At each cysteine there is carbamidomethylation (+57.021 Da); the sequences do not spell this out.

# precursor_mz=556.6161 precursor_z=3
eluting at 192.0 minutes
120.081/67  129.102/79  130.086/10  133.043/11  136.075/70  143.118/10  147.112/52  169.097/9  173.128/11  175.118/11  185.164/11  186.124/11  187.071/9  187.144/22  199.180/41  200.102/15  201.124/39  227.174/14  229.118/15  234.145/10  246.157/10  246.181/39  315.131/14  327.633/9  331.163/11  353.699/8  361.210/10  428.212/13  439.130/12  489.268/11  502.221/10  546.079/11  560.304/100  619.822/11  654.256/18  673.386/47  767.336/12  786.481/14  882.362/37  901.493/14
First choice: SKDYCIDLLAQDVK (firm)
Molecular formula: C72H118N18O25S
Calculated mass: 1666.8236 Da
Bond coverage: 10 of 13
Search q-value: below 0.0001
Order not shown by the fragments: S1-D3, Y4-C5
Marked peaks:
ion	m/z
y(1) +K	147.112
y(2) +V	246.181
y(3) +D	361.210
y(4) +Q	489.268
y(5) +A	560.304
y(6) +L	673.386
y(7) +L	786.481
y(8) +D	901.493
b(3) +SKD	331.163
b(5) +YC	654.256
b(5)(2+)	327.633
b(6) +I	767.336
b(7) +D	882.362
y(1)-H2O	129.102
y(1)-NH3	130.086
internal LL-CO	199.180
internal AQ	200.102
internal ID-CO	201.124
internal LL	227.174
internal ID	229.118
internal AQD	315.131
internal LAQD	428.212
internal DYC	439.130
immonium C(cam)	133.043
immonium Y	136.075

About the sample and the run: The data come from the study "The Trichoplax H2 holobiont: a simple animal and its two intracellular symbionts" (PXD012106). Organism: Trichoplax sp. H2. Conditions of this sample: material: whole animals. The sample was digested using trypsin. Which instrument and fragmentation? Q Exactive and HCD.